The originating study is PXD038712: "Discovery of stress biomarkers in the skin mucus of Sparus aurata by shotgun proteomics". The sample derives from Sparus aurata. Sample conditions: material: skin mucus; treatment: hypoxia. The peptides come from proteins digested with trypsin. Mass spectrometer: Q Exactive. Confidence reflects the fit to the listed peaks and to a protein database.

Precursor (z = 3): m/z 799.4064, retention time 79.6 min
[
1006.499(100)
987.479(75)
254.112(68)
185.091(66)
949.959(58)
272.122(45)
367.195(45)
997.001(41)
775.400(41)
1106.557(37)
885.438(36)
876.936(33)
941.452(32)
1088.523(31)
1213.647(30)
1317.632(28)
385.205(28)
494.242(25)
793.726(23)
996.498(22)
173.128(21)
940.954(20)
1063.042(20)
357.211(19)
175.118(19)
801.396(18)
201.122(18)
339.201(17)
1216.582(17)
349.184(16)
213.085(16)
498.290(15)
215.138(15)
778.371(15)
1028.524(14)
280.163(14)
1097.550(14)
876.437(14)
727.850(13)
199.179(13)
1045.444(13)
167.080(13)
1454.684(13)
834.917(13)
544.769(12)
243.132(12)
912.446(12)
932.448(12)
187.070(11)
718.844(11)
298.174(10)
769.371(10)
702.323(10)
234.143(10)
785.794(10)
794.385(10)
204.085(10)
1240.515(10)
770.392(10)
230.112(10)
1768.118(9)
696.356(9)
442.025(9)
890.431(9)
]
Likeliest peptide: SPSILETLTHTQTPDSSSPNRK
Confidence in the match: secure, 99%
Other possibilities: none found
Matched intensity: 76%
Bond coverage: 15 of 21
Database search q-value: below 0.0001
Order taken from the database: S16-K22
Peaks accounted for: {"y18++": 1006.499, "y9": 987.479, "b3-H2O": 254.112, "b2": 185.091, "y17++": 949.959, "b3": 272.122, "b4-H2O": 367.195, "y7": 775.400, "y20++": 1106.557, "y16++": 885.438, "y17-NH3++": 941.452, "y10": 1088.523, "y12": 1317.632, "b4": 385.205, "y9++": 494.242, "precursor-NH3+++": 793.726, "int SI-CO": 173.128, "y17-H2O++": 940.954, "y19++": 1063.042, "a4": 357.211, "int SI": 201.122, "y11": 1216.582, "int PD": 213.085, "b5": 498.290, "int TL": 215.138, "y14++": 778.371, "int PSI-H2O": 280.163, "y20-H2O++": 1097.550, "y16-H2O++": 876.437, "y13++": 727.850, "b2-H2O": 167.080, "y13": 1454.684, "y15++": 834.917, "y10++": 544.769, "int LE": 243.132, "y13-H2O++": 718.844, "int PSI": 298.174, "y14-H2O++": 769.371, "y21+++": 770.392, "int TQ": 230.112, "b13-H2O++": 696.356, "y8": 890.431}